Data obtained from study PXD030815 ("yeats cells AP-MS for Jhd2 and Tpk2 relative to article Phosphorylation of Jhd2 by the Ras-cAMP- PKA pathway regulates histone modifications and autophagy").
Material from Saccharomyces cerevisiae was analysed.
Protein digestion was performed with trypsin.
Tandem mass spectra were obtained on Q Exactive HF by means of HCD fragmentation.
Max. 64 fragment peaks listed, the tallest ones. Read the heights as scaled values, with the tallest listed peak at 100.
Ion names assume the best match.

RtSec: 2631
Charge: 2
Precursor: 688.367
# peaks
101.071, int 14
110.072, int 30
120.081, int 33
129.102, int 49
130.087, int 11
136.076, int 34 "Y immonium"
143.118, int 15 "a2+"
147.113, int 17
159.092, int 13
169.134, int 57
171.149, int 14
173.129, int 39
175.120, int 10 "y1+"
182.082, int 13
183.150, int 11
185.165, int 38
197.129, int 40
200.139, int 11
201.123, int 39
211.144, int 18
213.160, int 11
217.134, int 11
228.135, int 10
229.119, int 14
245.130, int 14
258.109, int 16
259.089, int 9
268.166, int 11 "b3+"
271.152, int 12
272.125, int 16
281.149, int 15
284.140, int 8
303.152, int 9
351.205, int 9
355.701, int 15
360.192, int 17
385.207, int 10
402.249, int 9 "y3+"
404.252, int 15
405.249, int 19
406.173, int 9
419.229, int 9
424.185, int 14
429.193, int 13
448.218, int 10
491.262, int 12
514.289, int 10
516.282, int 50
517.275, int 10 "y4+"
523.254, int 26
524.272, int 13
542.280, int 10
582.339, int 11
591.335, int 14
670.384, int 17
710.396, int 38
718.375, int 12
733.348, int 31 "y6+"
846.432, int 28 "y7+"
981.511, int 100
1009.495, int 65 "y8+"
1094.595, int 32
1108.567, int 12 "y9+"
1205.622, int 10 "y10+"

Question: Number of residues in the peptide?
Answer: 12 residues.

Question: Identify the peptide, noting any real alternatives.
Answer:
1) GLPVYLTDDNLR: near certain

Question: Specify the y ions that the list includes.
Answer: y1, y3, y4, y6, y7, y8, y9 and y10.

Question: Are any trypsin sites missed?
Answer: No site was missed.